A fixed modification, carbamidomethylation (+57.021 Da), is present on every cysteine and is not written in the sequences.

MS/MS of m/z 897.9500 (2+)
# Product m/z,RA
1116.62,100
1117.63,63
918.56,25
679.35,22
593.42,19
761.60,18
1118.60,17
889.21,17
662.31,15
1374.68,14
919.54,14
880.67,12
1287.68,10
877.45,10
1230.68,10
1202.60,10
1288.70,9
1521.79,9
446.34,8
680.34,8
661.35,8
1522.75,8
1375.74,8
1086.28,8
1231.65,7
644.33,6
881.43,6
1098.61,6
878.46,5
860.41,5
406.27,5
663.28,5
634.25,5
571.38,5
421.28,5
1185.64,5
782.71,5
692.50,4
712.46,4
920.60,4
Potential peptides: {"CIFSGNPTPEVFWLK": "99%"}
Formula: C85H123N19O22S; Calculated mass: 1793.8811 Da; Precursor error: +2.4 ppm; Matched intensity: 86%
Assigned peaks: 446.34 is y3+, 593.42 is y4+, 692.50 is y5+, 918.56 is y7+, 1116.62 is y9+, 1230.68 is y10+, 1287.68 is y11+, 644.33 is y11++, 1374.68 is y12+, 1521.79 is y13+, 761.60 is y13++, 421.28 is b3+, 679.35 is b6+, 877.45 is b8+, 1202.60 is b11+, 1098.61 is y9-H2O+, 661.35 is b6-H2O+, 662.31 is b6-NH3+, 860.41 is b8-NH3+, 1185.64 is b11-NH3+, 889.21 is parent-H2O++, 663.28 is b6-NH3+ 13C, 680.34 is b6+ 13C, 878.46 is b8+ 13C, 919.54 is y7+ 13C, 1117.63 is y9+ 13C, 1231.65 is y10+ 13C, 1288.70 is y11+ 13C, 1375.74 is y12+ 13C, 1522.75 is y13+ 13C

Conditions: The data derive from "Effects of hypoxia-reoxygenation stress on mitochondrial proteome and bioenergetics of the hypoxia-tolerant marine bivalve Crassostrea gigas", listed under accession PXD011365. The sample derives from Magallana gigas. Recorded for this sample: material: gill mitochondria; extract: phosphoprotein-enriched mitochondrial proteins. Enzyme: trypsin. Low-resolution MS/MS; allow 0.5 m/z on fragment masses.